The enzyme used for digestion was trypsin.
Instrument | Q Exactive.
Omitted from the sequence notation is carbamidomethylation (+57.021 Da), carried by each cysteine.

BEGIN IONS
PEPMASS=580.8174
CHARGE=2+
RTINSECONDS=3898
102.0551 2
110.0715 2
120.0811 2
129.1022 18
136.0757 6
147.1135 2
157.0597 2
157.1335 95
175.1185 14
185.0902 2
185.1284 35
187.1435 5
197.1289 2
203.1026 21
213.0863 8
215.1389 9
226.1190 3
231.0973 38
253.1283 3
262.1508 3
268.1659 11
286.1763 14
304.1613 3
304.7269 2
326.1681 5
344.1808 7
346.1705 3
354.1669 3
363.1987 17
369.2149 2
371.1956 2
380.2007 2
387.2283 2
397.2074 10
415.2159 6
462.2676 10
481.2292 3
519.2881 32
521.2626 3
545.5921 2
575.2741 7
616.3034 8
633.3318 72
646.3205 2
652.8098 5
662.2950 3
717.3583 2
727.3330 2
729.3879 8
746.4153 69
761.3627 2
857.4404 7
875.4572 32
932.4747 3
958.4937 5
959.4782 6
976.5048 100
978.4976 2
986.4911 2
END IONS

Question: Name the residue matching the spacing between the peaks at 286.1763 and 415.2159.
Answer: A difference of 129.0396 is observed; it matches glutamate (E), residue mass 129.0426.

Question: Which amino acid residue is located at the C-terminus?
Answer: Arginine (R)

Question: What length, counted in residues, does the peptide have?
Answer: 11 residues long.

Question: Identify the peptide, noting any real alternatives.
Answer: AITELNGVTSR
Confidence: near certain, 99%

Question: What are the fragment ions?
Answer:
102.0551 → imm E
157.1335 → a2
175.1185 → y1
185.1284 → b2
187.1435 → int IT-CO
197.1289 → int IT-H2O
203.1026 → int TE-CO
213.0863 → int TE-H2O
215.1389 → int IT
231.0973 → int TE
262.1508 → y2
268.1659 → b3-H2O
286.1763 → b3
326.1681 → int ITE-H2O
344.1808 → int ITE
346.1705 → y3-NH3
363.1987 → y3
397.2074 → b4-H2O
415.2159 → b4
462.2676 → y4
519.2881 → y5
616.3034 → y6-NH3
633.3318 → y6
729.3879 → y7-NH3
746.4153 → y7
857.4404 → y8-H2O
875.4572 → y8
958.4937 → y9-H2O
959.4782 → y9-NH3
976.5048 → y9

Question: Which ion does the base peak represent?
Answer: The identity of the m/z 976.5048 peak is y9: the last 9 residues (TELNGVTSR), charge 1+.

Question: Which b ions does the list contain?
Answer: b2, b3 and b4.

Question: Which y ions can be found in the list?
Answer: y1, y2, y3, y4, y5, y6, y7, y8 and y9.